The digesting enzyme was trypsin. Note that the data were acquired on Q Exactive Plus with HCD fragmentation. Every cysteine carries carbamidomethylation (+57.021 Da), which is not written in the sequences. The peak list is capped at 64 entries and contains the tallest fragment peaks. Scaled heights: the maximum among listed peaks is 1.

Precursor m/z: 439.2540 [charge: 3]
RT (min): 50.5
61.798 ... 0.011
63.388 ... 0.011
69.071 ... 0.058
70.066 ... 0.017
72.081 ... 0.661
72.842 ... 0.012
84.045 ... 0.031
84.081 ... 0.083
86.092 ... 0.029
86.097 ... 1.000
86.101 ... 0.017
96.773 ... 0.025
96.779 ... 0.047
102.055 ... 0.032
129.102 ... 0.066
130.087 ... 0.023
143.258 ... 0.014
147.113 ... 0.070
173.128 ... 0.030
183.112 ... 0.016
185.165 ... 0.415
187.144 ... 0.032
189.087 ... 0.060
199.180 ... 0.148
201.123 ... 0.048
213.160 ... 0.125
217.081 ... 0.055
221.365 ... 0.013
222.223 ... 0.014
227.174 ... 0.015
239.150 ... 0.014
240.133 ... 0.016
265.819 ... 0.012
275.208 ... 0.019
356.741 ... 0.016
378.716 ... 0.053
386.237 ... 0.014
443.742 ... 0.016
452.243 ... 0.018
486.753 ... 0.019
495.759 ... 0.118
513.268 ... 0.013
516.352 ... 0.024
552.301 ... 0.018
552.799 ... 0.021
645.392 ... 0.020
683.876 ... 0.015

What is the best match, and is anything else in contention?
VLISEEEIQKK [99%]

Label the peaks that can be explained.
imm V	72.081
imm E-H2O	84.045
imm K-NH3	84.081
imm L/I	86.097
imm E	102.055
y1-H2O	129.102
y1-NH3	130.087
y1	147.113
IS-CO internal	173.128
IS-H2O internal	183.112
a2	185.165
SE-CO internal	189.087
LI-CO internal	199.180
IS internal	201.123
b2	213.160
SE internal	217.081
LI internal	227.174
y2	275.208
y6-H2O 2+	378.716
y3-NH3	386.237
y7 2+	452.243
y8-H2O 2+	486.753
y8 2+	495.759
y4	516.352
y9 2+	552.301
y9 2+ isotope	552.799
y5	645.392